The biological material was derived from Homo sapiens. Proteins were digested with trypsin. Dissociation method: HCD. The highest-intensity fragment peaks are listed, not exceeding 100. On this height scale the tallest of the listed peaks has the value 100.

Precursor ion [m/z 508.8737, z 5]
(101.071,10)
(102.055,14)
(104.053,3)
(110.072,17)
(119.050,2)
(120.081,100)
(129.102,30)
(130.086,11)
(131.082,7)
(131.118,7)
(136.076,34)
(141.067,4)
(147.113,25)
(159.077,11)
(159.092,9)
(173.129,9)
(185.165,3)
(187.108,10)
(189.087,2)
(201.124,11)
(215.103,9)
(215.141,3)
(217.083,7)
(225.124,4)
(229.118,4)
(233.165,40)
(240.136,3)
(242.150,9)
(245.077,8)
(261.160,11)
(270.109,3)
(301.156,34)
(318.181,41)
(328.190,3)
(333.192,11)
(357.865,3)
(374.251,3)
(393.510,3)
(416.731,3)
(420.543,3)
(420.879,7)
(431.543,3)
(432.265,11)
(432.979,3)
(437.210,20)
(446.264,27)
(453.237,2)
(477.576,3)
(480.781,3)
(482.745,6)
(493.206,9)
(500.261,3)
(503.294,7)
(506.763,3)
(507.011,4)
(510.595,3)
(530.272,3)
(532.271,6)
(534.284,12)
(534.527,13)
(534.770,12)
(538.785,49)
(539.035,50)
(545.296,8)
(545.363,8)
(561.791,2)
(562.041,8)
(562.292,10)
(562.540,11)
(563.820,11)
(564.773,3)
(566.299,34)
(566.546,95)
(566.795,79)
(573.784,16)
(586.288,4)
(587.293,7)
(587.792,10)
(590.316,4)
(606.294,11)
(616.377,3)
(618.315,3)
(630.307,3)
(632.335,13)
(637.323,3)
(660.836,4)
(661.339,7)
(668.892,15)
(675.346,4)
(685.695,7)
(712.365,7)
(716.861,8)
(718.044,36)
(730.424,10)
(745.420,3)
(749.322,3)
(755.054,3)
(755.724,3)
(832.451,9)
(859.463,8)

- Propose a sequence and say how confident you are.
  FLQPGSPRKPPMDEKSLEEARK, almost certain

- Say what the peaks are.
  imm(Q) (101.071); imm(E) (102.055); imm(M) (104.053); imm(F) (120.081); y1-18 (129.102); y1-17 (130.086); y1 (147.113); a2 (233.165); b2 (261.160); y3 (374.251); y7(2+) (416.731); y8(2+) (480.781); y4 (503.294); y13(3+) (510.595); y9(2+) (545.296); y5 (632.335); y18(3+) (685.695); y12(2+) (716.861); y19(3+) (718.044); y6 (745.420); y7 (832.451)